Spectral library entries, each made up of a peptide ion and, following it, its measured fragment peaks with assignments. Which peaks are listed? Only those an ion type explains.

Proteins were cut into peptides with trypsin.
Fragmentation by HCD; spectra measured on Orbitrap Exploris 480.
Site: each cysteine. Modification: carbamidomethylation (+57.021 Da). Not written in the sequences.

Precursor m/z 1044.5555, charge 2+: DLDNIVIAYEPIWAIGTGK
183.149 68 internal PI-CO
200.139 119 internal NI-CO
201.123 340 a(2)
202.082 66 internal DN-CO
204.134 85 y(2)
211.144 68 internal PI
213.160 61 internal IV
228.134 139 internal NI
229.118 398 b(2)
230.077 251 internal DN
305.182 72 y(3)
326.135 76 b(3)-H2O
327.203 112 internal NIV
343.161 358 internal LDN
344.144 287 b(3)
362.203 451 y(4)
397.222 109 internal PIW
430.193 96 a(4)
440.177 63 b(4)-H2O
441.161 157 b(4)-NH3
442.229 141 internal DNIV
456.246 113 internal LDNI
458.188 880 b(4)
468.260 325 internal PIWA
475.288 396 y(5)
543.277 360 a(5)
546.325 446 y(6)
553.262 60 b(5)-H2O
554.245 258 b(5)-NH3
571.272 999 b(5)
581.344 198 internal PIWAI
653.314 206 b(6)-NH3
670.340 314 b(6)
732.404 444 y(7)
783.423 84 b(7)
854.463 62 b(8)
942.540 766 y(9)
1053.574 86 y(10)-H2O
1071.583 287 y(10)
1234.646 466 y(11)
1305.683 610 y(12)
1418.767 470 y(13)
1517.836 295 y(14)
Assignment confidence: 99%

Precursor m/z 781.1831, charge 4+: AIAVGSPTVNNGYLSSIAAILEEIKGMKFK
129.102 125 y(1)-H2O
136.076 610 Y immonium
143.118 151 internal AV-CO
157.133 999 a(2)
171.113 145 internal AV
173.128 76 internal TV-CO
181.097 77 internal PT-H2O
185.129 833 b(2)
199.108 71 internal PT
201.124 70 internal TV
229.093 81 internal NN
256.166 822 b(3)
286.115 66 internal NNG
294.182 173 y(2)
315.167 63 internal TVN
327.239 94 a(4)
343.198 56 internal SIAA
355.234 166 b(4)
359.193 55 internal SSIA
412.219 187 internal PTVN
422.276 105 y(3)
481.278 56 b(6)-H2O
499.288 116 b(6)
583.283 69 internal PTVNNG
610.339 234 y(5)
668.389 93 y(11)++
679.374 69 b(8)-H2O
697.389 57 b(8)
703.906 151 y(12)++
738.432 145 y(6)
739.427 388 y(13)++
795.965 127 y(14)++
796.466 140 y(14)++ isotope
839.484 197 y(15)++
851.519 118 y(7)
875.145 139 y(24)+++
883.000 508 y(16)++
939.543 448 y(17)++
980.560 139 y(8)
1021.072 100 y(18)++
1049.584 126 y(19)++
1050.086 202 y(19)++ isotope
1081.566 150 b(12)
1109.604 321 y(9)
1155.118 72 y(21)-NH3++
1155.617 115 y(21)-NH3++ isotope
1163.627 142 y(21)++
1222.686 463 y(10)
1335.769 208 y(11)
1406.809 153 y(12)
1477.843 195 y(13)
Assignment confidence: 99%